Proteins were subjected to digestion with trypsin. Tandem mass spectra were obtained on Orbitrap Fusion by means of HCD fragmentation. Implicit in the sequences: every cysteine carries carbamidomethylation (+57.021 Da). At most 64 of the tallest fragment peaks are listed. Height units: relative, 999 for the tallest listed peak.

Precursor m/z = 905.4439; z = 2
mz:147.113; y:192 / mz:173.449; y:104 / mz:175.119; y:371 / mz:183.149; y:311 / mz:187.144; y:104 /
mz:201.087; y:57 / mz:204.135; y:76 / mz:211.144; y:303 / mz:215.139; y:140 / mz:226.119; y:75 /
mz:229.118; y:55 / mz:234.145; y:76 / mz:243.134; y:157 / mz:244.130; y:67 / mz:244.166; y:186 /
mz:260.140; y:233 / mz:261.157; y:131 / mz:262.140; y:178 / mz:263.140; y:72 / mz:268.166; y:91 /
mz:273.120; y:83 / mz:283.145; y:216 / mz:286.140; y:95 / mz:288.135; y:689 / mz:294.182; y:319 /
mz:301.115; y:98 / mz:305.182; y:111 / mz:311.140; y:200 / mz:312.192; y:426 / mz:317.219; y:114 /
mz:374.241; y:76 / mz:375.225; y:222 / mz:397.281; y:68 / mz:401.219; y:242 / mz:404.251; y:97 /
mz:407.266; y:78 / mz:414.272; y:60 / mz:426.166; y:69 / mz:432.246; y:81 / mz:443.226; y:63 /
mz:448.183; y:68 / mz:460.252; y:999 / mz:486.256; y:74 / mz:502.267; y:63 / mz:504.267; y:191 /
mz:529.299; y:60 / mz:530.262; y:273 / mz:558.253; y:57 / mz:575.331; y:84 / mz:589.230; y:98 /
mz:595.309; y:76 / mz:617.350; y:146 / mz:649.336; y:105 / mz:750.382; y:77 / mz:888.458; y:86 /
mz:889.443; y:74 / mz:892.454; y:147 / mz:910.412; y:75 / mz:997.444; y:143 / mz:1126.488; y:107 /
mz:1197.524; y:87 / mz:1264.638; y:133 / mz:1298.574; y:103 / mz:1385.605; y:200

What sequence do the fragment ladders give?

The neutral mass is 1808.873 Da for the 2+ precursor at m/z 905.4439.

Take water plus a proton (19.018) as the start and read the y series from the C-terminus:
y1 147.113: +128.095 = K
y2 234.145: +87.032 = S
y3 305.182: +71.037 = A
y4 404.251: +99.069 = V
y? 649.336: +245.085 = a mass that would fit M + N
y? 750.382: +101.046 = T
y? 910.412: +160.030 = C(+57.02)
y? 997.444: +87.032 = S
y? 1126.488: +129.044 = E
y? 1197.524: +71.036 = A
y? 1298.574: +101.050 = T
y? 1385.605: +87.031 = S
Gap between the last y ion and the whole peptide (MH+): 424.28 = a gap that this step does not resolve

From a start of one proton (1.007), the b ions read from the N-terminal end:
b2 211.144: +210.137 = a mass that would fit L/I + P
b3 312.192: +101.048 = T

From b 312.192, y 1385.605 and the neutral mass: 113.09 = L/I

So far the sequence reads (210.137 Da)TLSTAESCT(245.085 Da)VASK, with masses in place of the unread parts. L = Leu or Ile.

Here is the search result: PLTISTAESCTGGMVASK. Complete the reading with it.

210.137 = PL (calculated 210.137)
245.085 = GGM (calculated 245.083)
The whole peptide comes to 1808.865 Da, against 1808.873 measured.

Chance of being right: 99%
Peak annotations: 147.113 = y1, 234.145 = y2, 305.182 = y3, 404.251 = y4, 649.336 = y7, 750.382 = y8, 910.412 = y9, 997.444 = y10, 1126.488 = y11, 1197.524 = y12, 1298.574 = y13, 1385.605 = y14, 211.144 = b2, 312.192 = b3, 294.182 = b3-H2O, 407.266 = b4-H2O, 183.149 = a2